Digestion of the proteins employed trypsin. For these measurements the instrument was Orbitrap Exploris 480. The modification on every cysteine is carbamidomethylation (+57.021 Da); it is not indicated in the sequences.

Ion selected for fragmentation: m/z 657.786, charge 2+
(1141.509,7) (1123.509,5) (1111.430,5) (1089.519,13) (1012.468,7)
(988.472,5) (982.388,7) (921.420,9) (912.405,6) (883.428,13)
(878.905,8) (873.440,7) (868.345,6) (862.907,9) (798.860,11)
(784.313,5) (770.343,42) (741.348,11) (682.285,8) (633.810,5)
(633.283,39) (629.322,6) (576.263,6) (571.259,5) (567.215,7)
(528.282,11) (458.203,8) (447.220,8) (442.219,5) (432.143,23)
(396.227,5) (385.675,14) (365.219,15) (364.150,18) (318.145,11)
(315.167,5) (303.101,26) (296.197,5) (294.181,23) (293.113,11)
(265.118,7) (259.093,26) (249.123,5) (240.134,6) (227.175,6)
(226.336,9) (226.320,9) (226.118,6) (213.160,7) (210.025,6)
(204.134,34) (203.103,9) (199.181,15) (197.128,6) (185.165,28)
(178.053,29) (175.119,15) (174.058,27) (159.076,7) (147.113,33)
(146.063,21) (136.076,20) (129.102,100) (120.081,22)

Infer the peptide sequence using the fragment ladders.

The precursor m/z of 657.786 at charge 2+ translates to a neutral mass of 1313.557 Da.

y ions read from the C-terminal end; the starting point is water plus a proton (19.018):
y1 147.113: +128.095 = K
y2 204.134: +57.021 = G
y4 447.220: +243.086 = a mass that would fit D + Q, or E + N, or G + W
y5 576.263: +129.043 = E
y6 633.283: +57.020 = G
y7 770.343: +137.060 = H
y8 883.428: +113.085 = L/I
y9 1012.468: +129.040 = E
y10 1141.509: +129.041 = E
From the last y ion to the whole peptide (MH+): 173.06 = M with the terminal +42.01

b series, N-terminal residue first, counted from a proton (1.007):
b1 174.058: +173.051 = M with the terminal +42.01
b2 303.101: +129.043 = E
b3 432.143: +129.042 = E
b5 682.285: +250.142 = a mass that would fit H + L/I
b(n) 868.345: +186.060 = a mass that would fit W, or A + D, or E + G
b(n) 982.388: +114.043 = N
b(n) 1111.430: +129.042 = E
From: last b ion; to: whole peptide (MH+ - H2O); difference: 185.12 = a mass that would fit G + K

The assignment is [Acetyl]-MEELHGENEGK, and calculation gives its mass as 1313.556 Da. Note that the steps do not separate L from I.

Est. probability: 0.99
Interpreted peaks:
  147.113 y1
  204.134 y2
  447.220 y4
  576.263 y5
  633.283 y6
  770.343 y7
  385.675 y7 2+
  883.428 y8
  442.219 y8 2+
  1012.468 y9
  1141.509 y10
  571.259 y10 2+
  174.058 b1
  303.101 b2
  432.143 b3
  682.285 b5
  868.345 b7
  982.388 b8
  1111.430 b9
  129.102 y1-H2O
  315.167 y3-H2O
  1123.509 y10-H2O
  146.063 a1